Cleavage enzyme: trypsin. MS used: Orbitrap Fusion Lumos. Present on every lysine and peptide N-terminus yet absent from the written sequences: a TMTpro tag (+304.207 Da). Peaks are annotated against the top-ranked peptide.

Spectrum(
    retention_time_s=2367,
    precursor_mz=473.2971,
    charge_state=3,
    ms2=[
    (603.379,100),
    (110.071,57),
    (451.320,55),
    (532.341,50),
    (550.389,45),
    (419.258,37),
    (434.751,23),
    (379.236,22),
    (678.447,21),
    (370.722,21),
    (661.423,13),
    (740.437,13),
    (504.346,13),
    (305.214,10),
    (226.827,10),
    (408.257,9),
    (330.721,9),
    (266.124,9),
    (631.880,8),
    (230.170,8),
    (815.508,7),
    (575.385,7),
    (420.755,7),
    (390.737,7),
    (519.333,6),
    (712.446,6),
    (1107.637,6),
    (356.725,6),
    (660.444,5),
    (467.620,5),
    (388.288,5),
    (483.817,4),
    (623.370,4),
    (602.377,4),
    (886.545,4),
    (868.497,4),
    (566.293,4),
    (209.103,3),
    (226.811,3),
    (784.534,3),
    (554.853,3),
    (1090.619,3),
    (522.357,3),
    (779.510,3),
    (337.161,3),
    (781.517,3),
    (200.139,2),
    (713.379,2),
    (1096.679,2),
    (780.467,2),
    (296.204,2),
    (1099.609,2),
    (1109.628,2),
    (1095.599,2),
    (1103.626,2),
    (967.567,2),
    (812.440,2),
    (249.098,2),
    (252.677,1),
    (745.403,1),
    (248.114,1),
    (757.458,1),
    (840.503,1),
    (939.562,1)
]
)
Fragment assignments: b3 = 603.379, imm H = 110.071, y1 = 451.320, b2 = 532.341, y2 = 550.389, b1 = 419.258, b5^2+ = 434.751, y3 = 678.447, b4^2+ = 370.722, y3-17 = 661.423, b4 = 740.437, a2 = 504.346, cleaved tag = 305.214, y4^2+ = 408.257, int. HQ = 266.124, y4 = 815.508, a3 = 575.385, a4 = 712.446, prec-17^3+ = 467.620, y5 = 886.545, b5 = 868.497, int. AH = 209.103, int. AHQ = 337.161, b6 = 967.567, a5 = 840.503
Possible peptides:
1) NIAHQVK | near certain, 99%
Mass error: -0.3 ppm | Matched intensity: 76% | Bond coverage: 6 of 6 | Neutral mass: 1416.869 Da